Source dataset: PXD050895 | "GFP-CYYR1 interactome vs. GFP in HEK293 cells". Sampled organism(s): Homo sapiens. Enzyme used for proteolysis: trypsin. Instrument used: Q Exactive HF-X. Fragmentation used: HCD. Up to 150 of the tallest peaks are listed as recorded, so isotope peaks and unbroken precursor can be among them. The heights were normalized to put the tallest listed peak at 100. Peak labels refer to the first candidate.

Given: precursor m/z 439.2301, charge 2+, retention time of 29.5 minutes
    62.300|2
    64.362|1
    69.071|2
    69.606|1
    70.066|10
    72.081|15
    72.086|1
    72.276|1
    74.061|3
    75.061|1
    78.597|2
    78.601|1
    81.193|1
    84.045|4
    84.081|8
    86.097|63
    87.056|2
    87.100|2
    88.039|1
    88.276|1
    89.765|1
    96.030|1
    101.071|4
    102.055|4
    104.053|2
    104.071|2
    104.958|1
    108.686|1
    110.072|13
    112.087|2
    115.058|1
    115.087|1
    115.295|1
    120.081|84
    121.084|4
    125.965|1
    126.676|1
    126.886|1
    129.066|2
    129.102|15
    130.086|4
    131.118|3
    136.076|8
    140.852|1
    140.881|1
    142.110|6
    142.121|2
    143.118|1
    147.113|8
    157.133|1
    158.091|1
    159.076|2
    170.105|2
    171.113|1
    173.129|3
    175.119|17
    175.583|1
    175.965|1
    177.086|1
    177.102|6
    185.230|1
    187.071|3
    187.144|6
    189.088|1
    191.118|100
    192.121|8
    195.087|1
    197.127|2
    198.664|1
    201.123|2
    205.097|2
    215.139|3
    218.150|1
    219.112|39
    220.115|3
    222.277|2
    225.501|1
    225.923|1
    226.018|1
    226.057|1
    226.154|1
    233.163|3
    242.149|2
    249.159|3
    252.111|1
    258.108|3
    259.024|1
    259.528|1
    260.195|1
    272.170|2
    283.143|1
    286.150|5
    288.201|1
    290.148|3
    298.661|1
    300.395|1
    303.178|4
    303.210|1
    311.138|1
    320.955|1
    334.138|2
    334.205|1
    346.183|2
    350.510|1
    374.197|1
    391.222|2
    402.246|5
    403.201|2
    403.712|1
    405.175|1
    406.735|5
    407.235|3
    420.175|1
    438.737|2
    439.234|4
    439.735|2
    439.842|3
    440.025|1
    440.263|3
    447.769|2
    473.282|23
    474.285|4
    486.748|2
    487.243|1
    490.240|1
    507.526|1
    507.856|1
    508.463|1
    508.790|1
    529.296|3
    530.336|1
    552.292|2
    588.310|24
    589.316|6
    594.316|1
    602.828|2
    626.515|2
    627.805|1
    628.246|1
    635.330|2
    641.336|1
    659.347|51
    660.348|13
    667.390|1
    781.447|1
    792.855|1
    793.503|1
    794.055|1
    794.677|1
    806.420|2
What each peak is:
175.119 → y1
303.178 → y2
402.246 → y3
473.282 → y4
588.310 → y5
659.347 → y6
806.420 → y7
403.712 → y7++
219.112 → b2
290.148 → b3
405.175 → b4
158.091 → y1-NH3
286.150 → y2-NH3
641.336 → y6-H2O
191.118 → a2
143.118 → internal-AV-CO
159.076 → internal-AD-CO
171.113 → internal-AV
187.071 → internal-AD
258.108 → internal-ADA
334.138 → internal-FAD
72.081 → immonium V
84.045 → immonium Q-NH3
88.039 → immonium D
101.071 → immonium Q
112.087 → immonium R-NH3
120.081 → immonium F
121.084 → immonium F iso1
192.121 → a2 iso1
220.115 → b2 iso1
474.285 → y4 iso1
589.316 → y5 iso1
660.348 → y6 iso1
First choice: AFADAVQR (0.99)
Precursor error: +0.3 ppm | Share of listed intensity explained: 59% | Bond coverage: 7 of 7 | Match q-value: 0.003 | Protein's organism: Homo sapiens